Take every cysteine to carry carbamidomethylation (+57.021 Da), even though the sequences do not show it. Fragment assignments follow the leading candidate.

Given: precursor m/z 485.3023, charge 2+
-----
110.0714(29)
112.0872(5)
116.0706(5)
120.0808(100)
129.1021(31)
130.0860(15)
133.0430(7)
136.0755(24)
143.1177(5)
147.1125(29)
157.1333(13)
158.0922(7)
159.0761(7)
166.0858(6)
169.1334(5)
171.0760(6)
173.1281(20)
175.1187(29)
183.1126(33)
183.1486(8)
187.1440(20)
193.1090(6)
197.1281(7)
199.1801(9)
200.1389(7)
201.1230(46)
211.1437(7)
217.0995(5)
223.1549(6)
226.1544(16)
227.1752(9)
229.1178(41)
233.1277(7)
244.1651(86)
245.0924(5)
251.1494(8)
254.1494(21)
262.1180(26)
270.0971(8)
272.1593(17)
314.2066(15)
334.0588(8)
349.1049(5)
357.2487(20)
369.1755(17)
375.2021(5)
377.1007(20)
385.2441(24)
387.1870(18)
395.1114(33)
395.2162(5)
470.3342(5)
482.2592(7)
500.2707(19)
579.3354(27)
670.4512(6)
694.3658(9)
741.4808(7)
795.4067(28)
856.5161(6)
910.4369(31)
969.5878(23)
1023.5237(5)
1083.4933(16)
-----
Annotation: 147.1125 -> y(1)+ +K, 244.1651 -> y(2)+ +P, 357.2487 -> y(3)+ +I, 470.3342 -> y(4)+ +L, 670.4512 -> y(6)+ +SL, 741.4808 -> y(7)+ +A, 856.5161 -> y(8)+ +D, 229.1178 -> b(2)+ +LD, 387.1870 -> b(4)+ +AS, 500.2707 -> b(5)+ +L, 129.1021 -> y(1)-H2O+, 130.0860 -> y(1)-NH3+, 226.1544 -> y(2)-H2O+, 369.1755 -> b(4)-H2O+, 482.2592 -> b(5)-H2O+, 201.1230 -> a(2)+, 272.1593 -> a(3)+, 314.2066 -> internal SLL, 385.2441 -> internal ASLL
Top candidate: LDASLLIPK (0.99)
Modified residues: none | Theoretical neutral mass: 968.5906 Da | Bond coverage: 8 of 8 | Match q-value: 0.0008 | Order not fixed by the main ion series: none

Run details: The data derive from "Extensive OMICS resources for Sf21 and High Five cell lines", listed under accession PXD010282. Species in the dataset: Spodoptera frugiperda and Trichoplusia ni. Experimental condition: strain: Sf21; material: cells; extract: tryptic peptides, high pH reversed-phase prefractionated; method: MaxQuant Andromeda peak list, HCD FTMS. Digestion of the proteins employed trypsin. Fragment peaks have been charge-reduced to 1+ wherever their charge could be determined.